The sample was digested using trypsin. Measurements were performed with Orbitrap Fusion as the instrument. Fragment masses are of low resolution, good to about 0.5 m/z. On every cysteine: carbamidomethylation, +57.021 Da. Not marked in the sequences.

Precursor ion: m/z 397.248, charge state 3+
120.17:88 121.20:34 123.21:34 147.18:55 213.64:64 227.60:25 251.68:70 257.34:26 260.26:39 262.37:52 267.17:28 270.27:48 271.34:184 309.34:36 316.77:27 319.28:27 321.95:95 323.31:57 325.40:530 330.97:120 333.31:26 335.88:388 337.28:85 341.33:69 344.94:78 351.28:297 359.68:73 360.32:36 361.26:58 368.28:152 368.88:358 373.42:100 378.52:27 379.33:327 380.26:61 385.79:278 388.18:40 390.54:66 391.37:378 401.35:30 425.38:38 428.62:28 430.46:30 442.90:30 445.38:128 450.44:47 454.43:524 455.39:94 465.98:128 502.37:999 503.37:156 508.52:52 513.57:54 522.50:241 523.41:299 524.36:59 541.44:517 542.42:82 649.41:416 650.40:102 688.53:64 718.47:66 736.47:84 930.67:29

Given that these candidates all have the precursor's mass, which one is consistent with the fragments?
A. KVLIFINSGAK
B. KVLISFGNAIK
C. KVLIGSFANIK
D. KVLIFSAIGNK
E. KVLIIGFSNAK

The answer is B, KVLISFGNAIK. Matches among the b and y ions: 8 for A, 23 for B, 13 for C, 13 for D and 9 for E.

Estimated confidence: secure, 99%
Fragment ions: {"147.18": "y1", "260.26": "y2", "445.38": "y4", "502.37": "y5", "251.68": "y5 2+", "649.41": "y6", "325.40": "y6 2+", "736.47": "y7", "368.88": "y7 2+", "425.38": "y8 2+", "341.33": "b3", "454.43": "b4", "541.44": "b5", "271.34": "b5 2+", "688.53": "b6", "344.94": "b6 2+", "373.42": "b7 2+", "430.46": "b8 2+", "930.67": "b9", "465.98": "b9 2+", "718.47": "y7-H2O", "323.31": "b3-H2O", "523.41": "b5-H2O", "335.88": "b6-H2O 2+", "522.50": "b10 2+ or y10-H2O 2+", "391.37": "precursor-H2O 3+", "120.17": "F immonium", "455.39": "b4 isotope", "503.37": "y5 isotope", "542.42": "b5 isotope", "650.40": "y6 isotope"}